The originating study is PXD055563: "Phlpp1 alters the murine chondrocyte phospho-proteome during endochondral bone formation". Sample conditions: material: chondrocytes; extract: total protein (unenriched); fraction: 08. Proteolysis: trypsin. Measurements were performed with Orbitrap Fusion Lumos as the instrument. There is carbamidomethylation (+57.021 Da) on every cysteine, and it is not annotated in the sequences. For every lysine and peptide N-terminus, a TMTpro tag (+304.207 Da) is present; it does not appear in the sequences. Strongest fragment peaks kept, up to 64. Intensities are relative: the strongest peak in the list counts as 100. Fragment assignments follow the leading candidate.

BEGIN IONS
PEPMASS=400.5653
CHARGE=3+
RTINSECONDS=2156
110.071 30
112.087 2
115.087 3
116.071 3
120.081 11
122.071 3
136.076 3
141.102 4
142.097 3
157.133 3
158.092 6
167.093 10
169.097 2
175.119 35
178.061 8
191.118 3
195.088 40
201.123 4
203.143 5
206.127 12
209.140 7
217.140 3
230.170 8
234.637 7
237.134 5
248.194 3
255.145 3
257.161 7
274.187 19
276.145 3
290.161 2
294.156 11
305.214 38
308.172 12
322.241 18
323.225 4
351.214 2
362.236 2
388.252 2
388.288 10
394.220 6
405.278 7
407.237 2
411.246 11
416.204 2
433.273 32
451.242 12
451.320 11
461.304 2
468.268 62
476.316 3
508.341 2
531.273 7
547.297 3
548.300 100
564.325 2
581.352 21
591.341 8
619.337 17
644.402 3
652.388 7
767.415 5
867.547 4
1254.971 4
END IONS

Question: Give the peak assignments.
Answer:
b2	548.300
y4	468.268
int. GH	195.088
cleaved tag	305.214
y1	175.119
b1	433.273
Imm-H	110.071
y5	581.352
y2	274.187
b3	619.337
y4-NH3	451.242
y3++	206.127
int. LGH	308.172
int. GHV	294.156
y3	411.246
int. GH-CO	167.093
a3	591.341
y6	652.388
b2-NH3	531.273
int. HV-CO	209.140
a1	405.278
y4++	234.637
y2-NH3	257.161
y3-NH3	394.220
y1-NH3	158.092
int. HV	237.134
y7	767.415
y5-NH3	564.325
int. LGHV	407.237
Imm-R-NH3	112.087

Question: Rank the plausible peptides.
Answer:
1. QDALGHVR [very high, 99%]

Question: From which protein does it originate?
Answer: 1-acyl-sn-glycerol-3-phosphate acyltransferase epsilon (Agpat5, Q9D1E8), residues 109 to 116.

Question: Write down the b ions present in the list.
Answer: b1, b2 and b3.

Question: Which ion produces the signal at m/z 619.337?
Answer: It is b3 at m/z 619.337: the first 3 residues (QDA), charge 1+.

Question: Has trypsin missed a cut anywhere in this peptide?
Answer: Count: 0.